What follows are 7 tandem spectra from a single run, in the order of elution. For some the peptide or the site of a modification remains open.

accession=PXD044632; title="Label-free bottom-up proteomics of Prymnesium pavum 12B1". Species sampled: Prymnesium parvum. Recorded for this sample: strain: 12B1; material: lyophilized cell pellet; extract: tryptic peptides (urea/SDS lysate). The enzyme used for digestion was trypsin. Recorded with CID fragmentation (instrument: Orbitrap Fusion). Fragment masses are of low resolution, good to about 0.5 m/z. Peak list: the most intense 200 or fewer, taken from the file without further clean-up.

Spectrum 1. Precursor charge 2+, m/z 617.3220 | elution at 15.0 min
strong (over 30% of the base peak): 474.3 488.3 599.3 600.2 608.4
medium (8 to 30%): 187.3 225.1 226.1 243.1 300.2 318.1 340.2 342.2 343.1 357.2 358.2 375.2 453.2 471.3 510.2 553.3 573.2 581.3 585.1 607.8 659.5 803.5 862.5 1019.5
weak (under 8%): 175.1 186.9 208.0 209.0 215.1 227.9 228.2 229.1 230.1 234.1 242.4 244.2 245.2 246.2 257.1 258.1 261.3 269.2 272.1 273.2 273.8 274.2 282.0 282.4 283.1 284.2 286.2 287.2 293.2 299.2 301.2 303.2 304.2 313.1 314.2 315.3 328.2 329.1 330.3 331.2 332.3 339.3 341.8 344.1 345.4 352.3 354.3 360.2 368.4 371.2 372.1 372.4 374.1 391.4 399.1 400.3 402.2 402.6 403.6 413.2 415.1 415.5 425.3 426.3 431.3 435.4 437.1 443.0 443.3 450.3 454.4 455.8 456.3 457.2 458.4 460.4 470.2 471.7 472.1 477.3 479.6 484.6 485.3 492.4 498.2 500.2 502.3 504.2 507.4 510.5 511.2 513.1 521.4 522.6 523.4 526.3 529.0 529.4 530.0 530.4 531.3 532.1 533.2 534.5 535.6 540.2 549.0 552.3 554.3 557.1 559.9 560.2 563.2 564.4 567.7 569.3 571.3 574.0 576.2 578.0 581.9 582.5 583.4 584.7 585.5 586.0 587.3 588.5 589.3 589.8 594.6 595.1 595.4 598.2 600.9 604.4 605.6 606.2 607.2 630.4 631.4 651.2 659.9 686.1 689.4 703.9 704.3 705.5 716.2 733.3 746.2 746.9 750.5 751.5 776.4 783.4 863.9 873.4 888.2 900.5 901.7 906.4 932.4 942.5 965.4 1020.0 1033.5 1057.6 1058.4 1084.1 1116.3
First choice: TISEGSGAEVRK [more likely than not]
Annotation: precursor-18(2+) (608.4) | b5 (488.3) | y10(2+) (510.2) | y10 (1019.5) | y8 (803.5) | a2 (187.3) | y6 (659.5) | a3 (274.2) | b2 (215.1) | y2 (303.2) | b5-18 (470.2) | b4 (431.3) | b4-18 (413.2)

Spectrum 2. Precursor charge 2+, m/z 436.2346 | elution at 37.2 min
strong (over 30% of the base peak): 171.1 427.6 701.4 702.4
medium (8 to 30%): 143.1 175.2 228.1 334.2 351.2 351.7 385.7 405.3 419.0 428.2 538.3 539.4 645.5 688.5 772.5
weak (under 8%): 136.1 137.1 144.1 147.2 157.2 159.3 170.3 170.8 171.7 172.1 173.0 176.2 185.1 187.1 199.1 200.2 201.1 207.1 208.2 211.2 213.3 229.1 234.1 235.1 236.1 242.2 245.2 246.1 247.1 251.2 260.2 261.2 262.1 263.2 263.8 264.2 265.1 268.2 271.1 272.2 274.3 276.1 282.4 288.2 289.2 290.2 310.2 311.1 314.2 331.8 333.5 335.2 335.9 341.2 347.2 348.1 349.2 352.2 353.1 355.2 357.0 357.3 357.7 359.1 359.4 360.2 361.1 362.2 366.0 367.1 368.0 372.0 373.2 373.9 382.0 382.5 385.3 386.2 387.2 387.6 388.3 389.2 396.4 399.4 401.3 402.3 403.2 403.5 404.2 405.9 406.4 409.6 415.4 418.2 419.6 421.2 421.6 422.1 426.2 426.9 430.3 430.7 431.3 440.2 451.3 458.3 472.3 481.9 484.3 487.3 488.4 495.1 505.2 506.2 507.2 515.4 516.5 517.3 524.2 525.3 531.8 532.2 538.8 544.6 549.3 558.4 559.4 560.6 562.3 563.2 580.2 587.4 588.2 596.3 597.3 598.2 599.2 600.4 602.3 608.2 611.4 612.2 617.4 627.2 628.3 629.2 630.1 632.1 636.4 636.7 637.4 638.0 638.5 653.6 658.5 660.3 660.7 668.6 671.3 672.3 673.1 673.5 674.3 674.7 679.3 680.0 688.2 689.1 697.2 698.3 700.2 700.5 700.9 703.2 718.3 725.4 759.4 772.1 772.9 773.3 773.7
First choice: VAYVYTR [about even]
Annotation: y5 (701.4) | y5+i (702.4) | b2 (171.1) | precursor-18(2+) (427.6) | b3 (334.2) | y4 (538.3) | a4 (405.3) | a2 (143.1) | y5(2+) (351.2) | y1 (175.2) | y6 (772.5) | imm Y (136.1) | y2 (276.1) | y3-18 (421.2)

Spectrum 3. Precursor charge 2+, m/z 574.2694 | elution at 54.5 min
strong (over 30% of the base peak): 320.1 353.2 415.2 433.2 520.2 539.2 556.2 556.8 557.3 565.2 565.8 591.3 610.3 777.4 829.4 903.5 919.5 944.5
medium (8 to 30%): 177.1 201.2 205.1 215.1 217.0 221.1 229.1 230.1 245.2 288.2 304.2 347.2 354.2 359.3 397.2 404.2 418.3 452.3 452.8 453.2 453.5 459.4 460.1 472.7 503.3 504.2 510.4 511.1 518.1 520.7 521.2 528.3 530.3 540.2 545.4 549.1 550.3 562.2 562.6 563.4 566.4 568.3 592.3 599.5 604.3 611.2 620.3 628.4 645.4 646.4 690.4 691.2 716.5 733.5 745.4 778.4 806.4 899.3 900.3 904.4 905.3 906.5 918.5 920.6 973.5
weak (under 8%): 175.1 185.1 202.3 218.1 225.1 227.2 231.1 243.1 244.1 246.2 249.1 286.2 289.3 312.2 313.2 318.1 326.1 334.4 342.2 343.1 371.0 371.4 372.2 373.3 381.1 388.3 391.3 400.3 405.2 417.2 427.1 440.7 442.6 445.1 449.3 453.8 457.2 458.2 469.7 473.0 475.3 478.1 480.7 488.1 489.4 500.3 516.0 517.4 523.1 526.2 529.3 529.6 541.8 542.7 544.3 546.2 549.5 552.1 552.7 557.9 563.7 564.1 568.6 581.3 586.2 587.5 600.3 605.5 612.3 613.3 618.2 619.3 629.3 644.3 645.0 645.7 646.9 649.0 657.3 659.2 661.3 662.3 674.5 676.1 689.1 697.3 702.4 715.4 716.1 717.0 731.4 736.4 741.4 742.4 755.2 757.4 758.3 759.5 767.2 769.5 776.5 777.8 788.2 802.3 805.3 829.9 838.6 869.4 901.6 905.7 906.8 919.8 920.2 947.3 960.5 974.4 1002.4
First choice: ELQWASEER [almost certain]
Annotation: precursor-18(2+) (565.2) | y4 (520.2) | y5 (591.3) | y6 (777.4) | y3-18 (415.2) | b3-18 (353.2) | b5-18 (610.3) | y3 (433.2) | b5 (628.4) | y2 (304.2) | y5+i (592.3) | b5-18+i (611.2) | a2 (215.1) | y2-18 (286.2) | y1 (175.1) | b5+i (629.3) | b6-18 (697.3) | b2 (243.1) | b2-18 (225.1) | b6 (715.4)

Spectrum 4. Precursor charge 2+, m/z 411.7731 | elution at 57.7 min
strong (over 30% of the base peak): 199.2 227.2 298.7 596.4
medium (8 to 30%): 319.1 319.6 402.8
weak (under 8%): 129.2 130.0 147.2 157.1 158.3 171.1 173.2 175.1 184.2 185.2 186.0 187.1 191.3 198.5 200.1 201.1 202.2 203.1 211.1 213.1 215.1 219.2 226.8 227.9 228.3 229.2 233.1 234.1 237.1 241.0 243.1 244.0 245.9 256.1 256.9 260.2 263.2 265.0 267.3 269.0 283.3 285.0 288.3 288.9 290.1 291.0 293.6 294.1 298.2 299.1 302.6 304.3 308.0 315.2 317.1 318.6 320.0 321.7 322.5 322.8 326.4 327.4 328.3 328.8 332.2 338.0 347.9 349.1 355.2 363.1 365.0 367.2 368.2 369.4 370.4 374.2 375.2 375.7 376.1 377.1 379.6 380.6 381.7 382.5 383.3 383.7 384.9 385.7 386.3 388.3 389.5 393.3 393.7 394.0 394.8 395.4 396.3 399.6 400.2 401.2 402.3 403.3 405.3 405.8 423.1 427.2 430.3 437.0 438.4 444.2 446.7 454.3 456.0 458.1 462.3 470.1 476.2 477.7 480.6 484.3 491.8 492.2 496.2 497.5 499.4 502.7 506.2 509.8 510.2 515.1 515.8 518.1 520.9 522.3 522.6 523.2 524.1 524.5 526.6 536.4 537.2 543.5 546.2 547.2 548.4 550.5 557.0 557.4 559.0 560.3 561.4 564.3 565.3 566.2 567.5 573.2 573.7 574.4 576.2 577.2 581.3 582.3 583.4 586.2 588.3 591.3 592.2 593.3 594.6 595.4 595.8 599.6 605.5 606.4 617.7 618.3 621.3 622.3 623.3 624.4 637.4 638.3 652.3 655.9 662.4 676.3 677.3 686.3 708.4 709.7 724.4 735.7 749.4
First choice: no peptide assigned

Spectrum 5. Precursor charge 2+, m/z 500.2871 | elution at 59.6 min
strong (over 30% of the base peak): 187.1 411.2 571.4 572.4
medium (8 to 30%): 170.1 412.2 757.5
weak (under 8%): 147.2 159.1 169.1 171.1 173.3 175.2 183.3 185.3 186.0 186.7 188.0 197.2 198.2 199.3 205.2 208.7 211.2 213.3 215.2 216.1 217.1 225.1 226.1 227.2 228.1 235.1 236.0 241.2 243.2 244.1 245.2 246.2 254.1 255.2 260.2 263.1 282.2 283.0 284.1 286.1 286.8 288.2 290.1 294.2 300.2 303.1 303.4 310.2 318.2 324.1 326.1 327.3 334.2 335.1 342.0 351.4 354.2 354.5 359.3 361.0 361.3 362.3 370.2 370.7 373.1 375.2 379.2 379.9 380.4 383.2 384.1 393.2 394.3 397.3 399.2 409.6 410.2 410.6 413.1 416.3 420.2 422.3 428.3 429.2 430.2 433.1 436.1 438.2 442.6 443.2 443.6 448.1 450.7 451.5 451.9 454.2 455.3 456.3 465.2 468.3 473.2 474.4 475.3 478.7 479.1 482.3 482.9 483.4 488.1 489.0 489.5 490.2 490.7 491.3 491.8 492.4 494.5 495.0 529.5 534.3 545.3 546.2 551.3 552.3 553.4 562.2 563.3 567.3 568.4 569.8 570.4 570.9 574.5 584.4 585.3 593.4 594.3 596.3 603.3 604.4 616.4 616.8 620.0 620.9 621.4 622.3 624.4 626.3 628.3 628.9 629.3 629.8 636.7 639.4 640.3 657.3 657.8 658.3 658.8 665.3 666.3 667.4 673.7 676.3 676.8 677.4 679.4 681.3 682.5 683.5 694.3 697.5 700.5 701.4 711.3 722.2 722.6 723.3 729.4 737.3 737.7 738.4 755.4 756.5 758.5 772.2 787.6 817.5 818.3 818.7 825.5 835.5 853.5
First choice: EIGEPITIK [more likely than not]
Annotation: y5 (571.4) | b4-18 (411.2) | y5+i (572.4) | y7 (757.5) | b4-18+i (412.2) | precursor-18(2+) (491.3) | y3 (361.3) | y7+i (758.5) | a2 (215.2) | b6-18 (621.4) | b4 (429.2) | b2-18 (225.1) | b6-18+i (622.3) | y3+i (362.3) | b4+i (430.2)

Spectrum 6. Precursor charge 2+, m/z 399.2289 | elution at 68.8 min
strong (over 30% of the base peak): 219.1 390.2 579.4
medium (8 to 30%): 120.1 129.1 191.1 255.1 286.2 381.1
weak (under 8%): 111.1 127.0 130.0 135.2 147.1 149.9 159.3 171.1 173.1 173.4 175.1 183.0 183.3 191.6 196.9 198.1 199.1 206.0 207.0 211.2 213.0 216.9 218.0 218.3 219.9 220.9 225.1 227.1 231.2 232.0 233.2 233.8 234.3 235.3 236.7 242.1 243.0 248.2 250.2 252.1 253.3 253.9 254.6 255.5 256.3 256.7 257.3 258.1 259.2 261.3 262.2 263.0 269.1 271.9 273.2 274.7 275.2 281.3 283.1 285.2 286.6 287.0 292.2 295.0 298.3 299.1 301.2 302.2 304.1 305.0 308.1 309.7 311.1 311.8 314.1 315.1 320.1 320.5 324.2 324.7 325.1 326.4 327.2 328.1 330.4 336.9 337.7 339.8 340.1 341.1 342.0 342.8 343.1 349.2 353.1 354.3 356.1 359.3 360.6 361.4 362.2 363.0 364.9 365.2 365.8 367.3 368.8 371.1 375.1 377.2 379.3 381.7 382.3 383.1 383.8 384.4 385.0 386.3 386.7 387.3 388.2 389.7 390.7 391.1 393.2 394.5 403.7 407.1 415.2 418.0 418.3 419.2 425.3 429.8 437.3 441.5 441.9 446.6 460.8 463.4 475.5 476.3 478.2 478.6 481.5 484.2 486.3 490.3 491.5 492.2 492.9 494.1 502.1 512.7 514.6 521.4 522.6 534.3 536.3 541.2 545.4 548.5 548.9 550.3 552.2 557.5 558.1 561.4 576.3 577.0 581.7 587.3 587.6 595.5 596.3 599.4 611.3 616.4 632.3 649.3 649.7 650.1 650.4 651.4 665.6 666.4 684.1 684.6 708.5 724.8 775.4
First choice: FATLFAK [highly likely]
Annotation: precursor-18(2+) (390.2) | y5 (579.4) | b2 (219.1) | a2 (191.1) | y1-18 (129.1) | y6 (650.4) | y3 (365.2) | y6-18 (632.3) | y6+i (651.4)

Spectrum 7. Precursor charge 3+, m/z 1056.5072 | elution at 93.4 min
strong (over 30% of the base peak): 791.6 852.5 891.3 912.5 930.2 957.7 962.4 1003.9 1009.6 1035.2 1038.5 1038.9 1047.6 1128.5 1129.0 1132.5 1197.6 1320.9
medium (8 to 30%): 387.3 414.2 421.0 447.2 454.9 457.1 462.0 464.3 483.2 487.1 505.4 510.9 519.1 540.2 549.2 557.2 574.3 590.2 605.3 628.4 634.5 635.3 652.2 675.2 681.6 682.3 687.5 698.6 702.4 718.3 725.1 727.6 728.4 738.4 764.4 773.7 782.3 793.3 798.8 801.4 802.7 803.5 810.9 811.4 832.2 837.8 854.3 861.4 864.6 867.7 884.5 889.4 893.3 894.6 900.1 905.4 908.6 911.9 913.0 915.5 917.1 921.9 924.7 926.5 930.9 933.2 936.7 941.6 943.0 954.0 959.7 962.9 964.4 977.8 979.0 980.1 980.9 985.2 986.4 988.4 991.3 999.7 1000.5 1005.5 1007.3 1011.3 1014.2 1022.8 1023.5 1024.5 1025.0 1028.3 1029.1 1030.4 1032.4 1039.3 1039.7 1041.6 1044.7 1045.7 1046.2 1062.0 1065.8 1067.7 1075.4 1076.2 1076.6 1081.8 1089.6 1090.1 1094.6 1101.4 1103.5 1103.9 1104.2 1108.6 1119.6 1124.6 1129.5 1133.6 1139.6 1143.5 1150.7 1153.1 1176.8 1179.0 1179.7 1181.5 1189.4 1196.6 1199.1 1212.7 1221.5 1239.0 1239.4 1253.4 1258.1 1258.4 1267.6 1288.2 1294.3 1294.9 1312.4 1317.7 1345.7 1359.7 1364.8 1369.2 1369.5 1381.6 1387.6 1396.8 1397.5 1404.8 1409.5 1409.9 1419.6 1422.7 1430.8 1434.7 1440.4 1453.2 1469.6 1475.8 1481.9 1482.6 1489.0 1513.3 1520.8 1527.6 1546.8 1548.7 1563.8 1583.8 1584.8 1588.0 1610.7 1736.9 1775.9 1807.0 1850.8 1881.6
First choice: not identified